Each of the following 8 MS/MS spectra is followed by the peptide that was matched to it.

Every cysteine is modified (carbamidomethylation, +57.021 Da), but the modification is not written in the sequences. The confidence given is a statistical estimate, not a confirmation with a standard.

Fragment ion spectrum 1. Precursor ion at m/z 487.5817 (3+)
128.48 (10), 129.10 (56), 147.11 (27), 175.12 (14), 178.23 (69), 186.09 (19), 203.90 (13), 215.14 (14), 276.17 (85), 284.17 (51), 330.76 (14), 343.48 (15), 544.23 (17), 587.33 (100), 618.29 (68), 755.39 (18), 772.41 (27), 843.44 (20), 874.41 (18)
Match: KTAGMEAGQVGFHK
Probability correct: 90%
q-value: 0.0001
Neutral mass: 1459.723 Da
Stretches of unproven order: K1-E6, G8-Q9, V10-F12
Ions assigned: {"y5": 587.33, "b6": 618.29, "y1-H2O": 129.10, "y2": 284.17, "y1": 147.11, "y7": 772.41, "y8": 843.44, "internal-GQ": 186.09, "y7-NH3": 755.39, "b9": 874.41}

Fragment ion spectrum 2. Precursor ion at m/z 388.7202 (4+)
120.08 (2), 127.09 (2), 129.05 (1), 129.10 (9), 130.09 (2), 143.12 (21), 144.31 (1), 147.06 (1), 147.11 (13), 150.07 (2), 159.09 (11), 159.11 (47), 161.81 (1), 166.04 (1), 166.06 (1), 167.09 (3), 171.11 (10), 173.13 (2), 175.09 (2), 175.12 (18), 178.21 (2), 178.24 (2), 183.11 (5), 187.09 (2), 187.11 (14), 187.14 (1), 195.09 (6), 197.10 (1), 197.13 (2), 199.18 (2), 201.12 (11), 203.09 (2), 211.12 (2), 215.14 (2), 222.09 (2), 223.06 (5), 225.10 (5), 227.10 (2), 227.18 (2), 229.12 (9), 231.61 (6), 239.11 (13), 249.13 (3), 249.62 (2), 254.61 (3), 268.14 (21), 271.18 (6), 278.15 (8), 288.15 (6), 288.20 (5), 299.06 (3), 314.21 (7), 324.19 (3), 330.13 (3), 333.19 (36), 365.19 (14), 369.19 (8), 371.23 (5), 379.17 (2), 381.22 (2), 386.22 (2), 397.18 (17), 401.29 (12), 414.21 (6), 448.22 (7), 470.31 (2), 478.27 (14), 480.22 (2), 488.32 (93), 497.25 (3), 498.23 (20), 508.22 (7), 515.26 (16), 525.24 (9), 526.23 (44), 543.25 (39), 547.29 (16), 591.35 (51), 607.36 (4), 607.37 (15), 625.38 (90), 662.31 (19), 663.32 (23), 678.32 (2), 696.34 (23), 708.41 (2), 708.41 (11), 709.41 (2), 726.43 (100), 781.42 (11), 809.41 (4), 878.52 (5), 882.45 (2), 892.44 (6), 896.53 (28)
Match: QREELGITHSLIR
Probability correct: 99%
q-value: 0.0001
Neutral mass: 1550.852 Da
Stretches of unproven order: Q1-E3, G6-I7
Ions assigned: {"y6": 726.43, "y4": 488.32, "y5": 625.38, "b4-NH3": 526.23, "b4": 543.25, "y8": 896.53, "b6-NH3": 696.34, "b2-NH3": 268.14, "internal-LG-CO": 143.12, "y1": 175.12, "b3-NH3": 397.18, "a4": 515.26, "y5-H2O": 607.37, "internal-TH": 239.11, "y3": 401.29, "internal-SL": 201.12, "y6-H2O": 708.41, "internal-LG": 171.11, "b4-H2O": 525.24, "internal-SLI": 314.21, "b3": 414.21, "y2-NH3": 271.18, "y2": 288.20, "internal-HS": 225.10, "internal-SL-H2O": 183.11, "y8-H2O": 878.52, "b7-NH3": 809.41, "internal-LI-CO": 199.18, "internal-TH-CO": 211.12, "internal-IT-H2O": 197.13, "y6-H2O 13C": 709.41, "a3": 386.22, "internal-SL-CO": 173.13, "y4-H2O": 470.31, "internal-IT": 215.14, "internal-LI": 227.18, "internal-HS-CO": 197.10}

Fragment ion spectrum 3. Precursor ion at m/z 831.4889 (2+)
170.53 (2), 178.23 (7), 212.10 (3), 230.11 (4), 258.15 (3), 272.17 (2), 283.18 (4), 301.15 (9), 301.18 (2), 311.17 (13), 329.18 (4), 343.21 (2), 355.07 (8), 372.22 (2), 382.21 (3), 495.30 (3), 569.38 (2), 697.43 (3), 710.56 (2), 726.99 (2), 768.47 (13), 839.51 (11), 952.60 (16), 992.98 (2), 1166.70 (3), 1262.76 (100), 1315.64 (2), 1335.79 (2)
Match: VASAAPGGVLAAGALLAPR
Probability correct: 99%
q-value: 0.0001
Neutral mass: 1660.963 Da
Stretches of unproven order: V1-S3, P6-V9, G13-A14, P18-R19
Ions assigned: {"y14": 1262.76, "y10": 952.60, "y8": 768.47, "b4-H2O": 311.17, "y9": 839.51, "internal-ASAA": 301.15, "internal-ASA": 230.11, "b4": 329.18, "b3": 258.15, "y7": 697.43, "b5-H2O": 382.21, "internal-PGG": 212.10, "internal-PGGVLA": 495.30, "y3": 343.21, "y2": 272.17, "a4": 301.18, "y5": 569.38}

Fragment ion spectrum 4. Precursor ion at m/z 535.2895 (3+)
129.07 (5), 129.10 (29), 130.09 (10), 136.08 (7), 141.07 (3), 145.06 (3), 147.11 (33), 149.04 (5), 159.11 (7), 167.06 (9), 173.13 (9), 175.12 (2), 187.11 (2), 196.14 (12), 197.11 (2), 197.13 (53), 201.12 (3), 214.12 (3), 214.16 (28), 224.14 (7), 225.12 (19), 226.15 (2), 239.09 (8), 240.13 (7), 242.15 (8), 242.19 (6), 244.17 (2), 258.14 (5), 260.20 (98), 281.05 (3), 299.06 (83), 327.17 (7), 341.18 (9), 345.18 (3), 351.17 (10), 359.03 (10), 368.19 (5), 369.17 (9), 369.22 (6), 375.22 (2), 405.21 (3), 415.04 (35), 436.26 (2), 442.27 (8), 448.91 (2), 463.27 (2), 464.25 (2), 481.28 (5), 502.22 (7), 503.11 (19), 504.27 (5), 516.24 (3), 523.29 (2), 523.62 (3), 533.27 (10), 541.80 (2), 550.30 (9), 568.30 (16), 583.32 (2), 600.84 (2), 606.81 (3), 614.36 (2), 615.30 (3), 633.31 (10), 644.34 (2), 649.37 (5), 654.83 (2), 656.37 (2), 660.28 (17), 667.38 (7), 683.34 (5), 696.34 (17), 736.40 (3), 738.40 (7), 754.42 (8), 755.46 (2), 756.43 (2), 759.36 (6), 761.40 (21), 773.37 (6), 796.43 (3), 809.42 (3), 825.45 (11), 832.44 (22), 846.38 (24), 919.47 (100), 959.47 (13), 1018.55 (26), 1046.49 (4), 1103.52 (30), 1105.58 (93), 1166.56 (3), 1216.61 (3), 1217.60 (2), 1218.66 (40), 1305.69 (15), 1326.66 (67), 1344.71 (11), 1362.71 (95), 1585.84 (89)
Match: QLGSLSVSAKEEDIK
Probability correct: 99%
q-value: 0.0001
Neutral mass: 1602.847 Da
Stretches of unproven order: none
Ions assigned: {"y8": 919.47, "y2": 260.20, "y13": 1362.71, "y10": 1105.58, "b13-H2O": 1326.66, "y11": 1218.66, "y1": 147.11, "y1-H2O": 129.10, "a2": 214.16, "y9": 1018.55, "y7": 832.44, "y6": 761.40, "b2-NH3": 225.12, "b6-H2O": 568.30, "y12": 1305.69, "y13-H2O": 1344.71, "b9-H2O": 825.45, "y1-NH3": 130.09, "y5": 633.31, "b4-NH3": 369.17, "internal-SL-CO": 173.13, "b8-H2O": 754.42, "b2": 242.15, "b2-H2O": 224.14, "internal-KE-H2O": 240.13, "b7-H2O": 667.38, "internal-SV-CO": 159.11, "y14 2+": 738.40, "internal-KEED": 502.22, "y2-H2O": 242.19, "internal-KE": 258.14, "b5-H2O": 481.28, "y4": 504.27, "b4-H2O": 368.19, "internal-GSLS": 345.18, "b12-NH3 2+": 606.81, "internal-SL": 201.12, "y5-H2O": 615.30, "internal-GS": 145.06, "y12-H2O 2+": 644.34, "internal-SV": 187.11, "b11-H2O 2+": 541.80, "y3": 375.22}

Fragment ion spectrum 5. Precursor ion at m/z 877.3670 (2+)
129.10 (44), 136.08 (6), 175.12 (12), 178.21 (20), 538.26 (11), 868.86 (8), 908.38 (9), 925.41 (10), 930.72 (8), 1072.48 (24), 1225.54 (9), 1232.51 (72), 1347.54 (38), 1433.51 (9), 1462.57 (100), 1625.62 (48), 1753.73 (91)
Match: KYDDCFNSWFSER
Probability correct: 99%
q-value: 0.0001
Neutral mass: 1752.719 Da
Stretches of unproven order: N7-W9, F10-E12
Ions assigned: {"y11": 1462.57, "precursor": 1753.73, "y9": 1232.51, "y12": 1625.62, "y10": 1347.54, "y8": 1072.48, "y1": 175.12, "y4": 538.26, "y7": 925.41, "y7-NH3": 908.38, "precursor-NH3 2+": 868.86, "imm(Y)": 136.08}

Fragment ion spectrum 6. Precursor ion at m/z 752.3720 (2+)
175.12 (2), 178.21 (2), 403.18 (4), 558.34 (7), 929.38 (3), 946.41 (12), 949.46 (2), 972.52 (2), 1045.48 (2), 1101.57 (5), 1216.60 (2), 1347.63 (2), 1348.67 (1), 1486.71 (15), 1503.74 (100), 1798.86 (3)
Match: RMDELWDVIGNR
Probability correct: 99%
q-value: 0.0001
Neutral mass: 1502.729 Da
Stretches of unproven order: L5-D7, I9-N11
Ions assigned: {"precursor": 1503.74, "b7": 946.41, "y5": 558.34, "y9": 1101.57, "b3": 403.18, "b7-NH3": 929.38, "y8": 972.52, "y10": 1216.60, "y11": 1347.63, "b8": 1045.48, "y1": 175.12}

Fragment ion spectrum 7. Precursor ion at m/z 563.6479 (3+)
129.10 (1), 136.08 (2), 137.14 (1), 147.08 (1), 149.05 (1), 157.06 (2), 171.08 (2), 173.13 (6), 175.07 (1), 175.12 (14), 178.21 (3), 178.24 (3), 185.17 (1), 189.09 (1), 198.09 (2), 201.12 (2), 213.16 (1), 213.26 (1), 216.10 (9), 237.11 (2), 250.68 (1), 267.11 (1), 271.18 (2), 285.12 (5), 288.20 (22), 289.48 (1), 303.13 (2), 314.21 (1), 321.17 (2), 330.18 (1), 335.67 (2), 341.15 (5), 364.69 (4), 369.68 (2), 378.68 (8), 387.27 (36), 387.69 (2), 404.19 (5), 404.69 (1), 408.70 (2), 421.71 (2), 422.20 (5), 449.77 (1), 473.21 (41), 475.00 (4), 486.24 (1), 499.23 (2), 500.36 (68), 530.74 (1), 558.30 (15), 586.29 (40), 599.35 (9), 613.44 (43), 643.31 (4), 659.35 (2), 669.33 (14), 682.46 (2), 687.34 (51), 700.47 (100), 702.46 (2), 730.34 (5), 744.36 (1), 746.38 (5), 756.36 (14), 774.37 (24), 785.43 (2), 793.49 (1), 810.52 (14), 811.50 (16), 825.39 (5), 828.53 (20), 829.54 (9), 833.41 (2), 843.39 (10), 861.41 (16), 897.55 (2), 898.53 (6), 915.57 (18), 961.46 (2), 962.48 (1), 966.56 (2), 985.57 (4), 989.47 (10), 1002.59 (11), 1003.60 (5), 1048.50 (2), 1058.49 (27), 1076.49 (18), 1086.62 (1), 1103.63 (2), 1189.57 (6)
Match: SRNDITSSQSLLVIR
Probability correct: 98%
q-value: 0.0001
Neutral mass: 1687.922 Da
Stretches of unproven order: S1-D4
Ions assigned: {"y6": 700.47, "y4": 500.36, "b6": 687.34, "y5": 613.44, "b4": 473.21, "b5": 586.29, "y3": 387.27, "b10-H2O": 1058.49, "b7": 774.37, "y2": 288.20, "y7": 828.53, "y8": 915.57, "b10": 1076.49, "b8": 861.41, "y7-NH3": 811.50, "a5": 558.30, "b7-H2O": 756.36, "y7-H2O": 810.52, "b6-H2O": 669.33, "y1": 175.12, "y9": 1002.59, "b9": 989.47, "b8-H2O": 843.39, "internal-SQ": 216.10, "b7-H2O 2+": 378.68, "b11": 1189.57, "internal-SL-CO": 173.13, "y8-NH3": 898.53, "internal-SSQ-H2O": 285.12, "a7": 746.38, "b8-H2O 2+": 422.20, "y9-NH3": 985.57, "internal-SL": 201.12, "internal-TS-H2O": 171.08, "a8": 833.41, "y6-H2O": 682.46, "internal-SQ-H2O": 198.09, "y2-NH3": 271.18, "internal-SSQ": 303.13, "y10": 1103.63, "b7 2+": 387.69, "a6": 659.35, "b4 2+": 237.11, "y8-H2O": 897.55, "internal-SS-H2O": 157.06, "a10": 1048.50, "y10-NH3": 1086.62, "internal-SS-CO": 147.08, "internal-SS": 175.07, "internal-LV": 213.16, "y4 2+": 250.68, "internal-SLL": 314.21, "internal-LV-CO": 185.17, "internal-TS": 189.09, "y8-NH3 2+": 449.77}

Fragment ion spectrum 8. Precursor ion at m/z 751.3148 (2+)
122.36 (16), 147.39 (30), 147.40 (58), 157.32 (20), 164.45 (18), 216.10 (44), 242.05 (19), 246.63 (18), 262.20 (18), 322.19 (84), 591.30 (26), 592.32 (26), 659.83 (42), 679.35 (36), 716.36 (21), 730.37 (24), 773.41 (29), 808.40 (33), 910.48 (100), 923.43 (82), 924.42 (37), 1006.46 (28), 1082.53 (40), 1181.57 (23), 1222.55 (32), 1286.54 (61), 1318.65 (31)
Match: SQDTM(ox)DESAAAFGR
Probability correct: 90%
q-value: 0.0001
Neutral mass: 1500.615 Da
Stretches of unproven order: S1-Q2, D3-M5, A9-R14
Ions assigned: {"y9": 923.43, "y12": 1286.54, "b2": 216.10, "y7": 679.35, "y8": 808.40, "y10-CH4SO": 1006.46, "y6": 592.32}

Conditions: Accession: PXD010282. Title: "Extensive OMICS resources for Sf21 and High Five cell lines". The study covers Spodoptera frugiperda and Trichoplusia ni. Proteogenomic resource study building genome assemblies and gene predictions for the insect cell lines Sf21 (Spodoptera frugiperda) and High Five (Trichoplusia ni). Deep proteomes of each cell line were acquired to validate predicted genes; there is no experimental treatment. The proteins were cleaved with trypsin. Note that fragments of known charge are reported as if singly charged.